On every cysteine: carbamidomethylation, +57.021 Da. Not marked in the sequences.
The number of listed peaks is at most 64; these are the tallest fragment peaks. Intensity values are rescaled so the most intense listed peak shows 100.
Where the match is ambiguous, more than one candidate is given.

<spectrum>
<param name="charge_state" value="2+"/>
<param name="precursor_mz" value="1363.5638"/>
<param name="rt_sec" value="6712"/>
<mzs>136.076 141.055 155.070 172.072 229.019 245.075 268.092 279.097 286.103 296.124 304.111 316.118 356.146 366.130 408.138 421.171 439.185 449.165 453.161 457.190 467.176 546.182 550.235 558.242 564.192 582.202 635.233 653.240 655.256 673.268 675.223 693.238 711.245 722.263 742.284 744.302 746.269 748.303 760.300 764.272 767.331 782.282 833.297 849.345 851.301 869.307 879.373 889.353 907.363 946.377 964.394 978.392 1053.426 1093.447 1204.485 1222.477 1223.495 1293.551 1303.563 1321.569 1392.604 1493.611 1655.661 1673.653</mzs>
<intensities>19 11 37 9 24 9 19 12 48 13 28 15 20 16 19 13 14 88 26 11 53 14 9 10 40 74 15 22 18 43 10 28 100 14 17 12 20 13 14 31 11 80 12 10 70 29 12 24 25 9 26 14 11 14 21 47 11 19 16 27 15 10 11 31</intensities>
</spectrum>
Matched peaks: {"imm Y": 136.076, "internal GN": 172.072, "internal DE": 245.075, "y2-17": 279.097, "b3-18": 286.103, "y2": 296.124, "b3": 304.111, "internal PEE": 356.146, "internal SYD": 366.130, "internal YDE": 408.138, "b4-18": 449.165, "internal SSYD": 453.161, "internal PEET": 457.190, "b4": 467.176, "internal PEETT": 558.242, "b5-18": 564.192, "b5": 582.202, "internal PEETTD": 673.268, "b6-18": 693.238, "b6": 711.245, "b7-18": 764.272, "y6": 767.331, "b7": 782.282, "b8-18": 851.301, "b8": 869.307, "b9-18": 964.394, "b10": 1053.426, "y14-18": 1655.661}
Putative IDs:
#1 [+42.0106]-SSSYDEASLAPEETTDSFWEVGNY: 90%
Mods: acetylation on the N-terminus
Precursor error: -2.2 ppm
Explained intensity: 60%
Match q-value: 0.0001
Protein match: Protein kinase C and casein kinase substrate in neurons protein 1 (PACSIN1, Q9BY11)
Location: 2-25
Taxon: Homo sapiens
Observed mass: 2725.113 Da
Stretches of unproven order: S1-S3, L9-A10, P11-F18, W19-G22, N23-Y24

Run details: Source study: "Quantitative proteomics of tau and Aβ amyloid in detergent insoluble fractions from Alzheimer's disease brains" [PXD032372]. This sample is of Homo sapiens origin. Experimental condition: material: frontal cortex; clinical group: Alzheimer's disease. The peptides result from digestion with Lys-N. Instrument and fragmentation method: Orbitrap Eclipse, HCD.